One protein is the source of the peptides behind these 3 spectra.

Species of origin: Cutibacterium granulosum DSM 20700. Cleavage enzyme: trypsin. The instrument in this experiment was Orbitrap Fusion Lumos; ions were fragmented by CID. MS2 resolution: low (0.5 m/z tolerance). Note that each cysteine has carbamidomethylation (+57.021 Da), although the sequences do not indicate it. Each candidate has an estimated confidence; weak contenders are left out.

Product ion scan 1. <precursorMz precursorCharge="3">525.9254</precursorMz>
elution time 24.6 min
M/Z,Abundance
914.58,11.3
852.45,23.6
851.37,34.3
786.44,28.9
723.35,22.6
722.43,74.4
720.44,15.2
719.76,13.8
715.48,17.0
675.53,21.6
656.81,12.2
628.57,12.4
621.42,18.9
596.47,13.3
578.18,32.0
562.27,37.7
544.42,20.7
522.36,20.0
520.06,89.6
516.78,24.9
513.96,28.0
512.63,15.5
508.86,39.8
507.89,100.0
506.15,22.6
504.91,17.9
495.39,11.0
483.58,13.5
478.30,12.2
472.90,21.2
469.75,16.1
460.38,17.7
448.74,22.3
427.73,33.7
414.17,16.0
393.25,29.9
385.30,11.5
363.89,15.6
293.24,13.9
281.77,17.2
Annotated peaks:
  393.25 y3
  522.36 y4
  621.42 y5
  722.43 y6
  851.37 y7
  507.89 y8 2+
  719.76 y12 2+
  562.27 b5
  281.77 b5 2+
  427.73 b7 2+
  478.30 b8 2+
  520.06 prec-H2O 3+
  723.35 y6 isotope
  852.45 y7 isotope
Best candidate: HSVTHYETVEAFR 0.99

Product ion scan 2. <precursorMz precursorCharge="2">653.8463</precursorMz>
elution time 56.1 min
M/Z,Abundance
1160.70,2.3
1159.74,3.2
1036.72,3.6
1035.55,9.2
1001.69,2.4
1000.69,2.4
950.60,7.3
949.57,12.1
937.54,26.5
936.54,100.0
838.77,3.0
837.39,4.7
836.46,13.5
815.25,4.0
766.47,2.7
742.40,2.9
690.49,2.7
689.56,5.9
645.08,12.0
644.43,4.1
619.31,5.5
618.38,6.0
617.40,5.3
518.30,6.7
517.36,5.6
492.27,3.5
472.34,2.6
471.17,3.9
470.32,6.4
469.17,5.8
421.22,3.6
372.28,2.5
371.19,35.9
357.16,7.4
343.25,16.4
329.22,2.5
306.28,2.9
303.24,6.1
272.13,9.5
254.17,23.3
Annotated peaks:
  306.28 y2
  421.22 y3
  492.27 y4
  936.54 y8
  1035.55 y9
  518.30 y9 2+
  618.38 y11 2+
  272.13 b3
  371.19 b4
  254.17 b3-H2O
  343.25 a4
  645.08 prec-H2O 2+
  372.28 b4 isotope
  937.54 y8 isotope
  1036.72 y9 isotope
Best candidate: ATVVPTFVADMR 0.99

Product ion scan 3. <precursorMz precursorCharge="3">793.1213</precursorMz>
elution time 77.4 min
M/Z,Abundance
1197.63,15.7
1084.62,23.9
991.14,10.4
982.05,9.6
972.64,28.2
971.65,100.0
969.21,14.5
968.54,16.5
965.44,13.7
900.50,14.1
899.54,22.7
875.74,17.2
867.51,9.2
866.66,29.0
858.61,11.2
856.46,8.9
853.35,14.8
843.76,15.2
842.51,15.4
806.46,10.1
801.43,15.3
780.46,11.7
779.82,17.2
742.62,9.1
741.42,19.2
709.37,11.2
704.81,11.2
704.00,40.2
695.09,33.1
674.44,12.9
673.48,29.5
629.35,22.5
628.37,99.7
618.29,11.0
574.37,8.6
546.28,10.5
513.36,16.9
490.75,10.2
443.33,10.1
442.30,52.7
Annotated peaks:
  442.30 y4
  513.36 y5
  628.37 y6
  741.42 y7
  842.51 y8
  899.54 y9
  704.00 y14 2+
  574.37 b5
  673.48 b6
  801.43 b7
  858.61 b8
  971.65 b9
  875.74 b17 2+
  968.54 b19 2+
  695.09 y14-H2O 2+
  866.66 b17-H2O 2+
  629.35 y6 isotope
  674.44 b6 isotope
  900.50 y9 isotope
  972.64 b9 isotope
Best candidate: IYLALVQGLPDPVVGTIDAPIGR 0.99

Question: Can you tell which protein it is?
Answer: Pseudouridine synthase (H641_06603, U1EWR2).

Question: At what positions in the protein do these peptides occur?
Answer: ATVVPTFVADMR (70-81), IYLALVQGLPDPVVGTIDAPIGR (169-191), HSVTHYETVEAFR (207-219).

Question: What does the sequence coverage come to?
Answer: The peptides include 48 of the 307 residues of the protein (16%).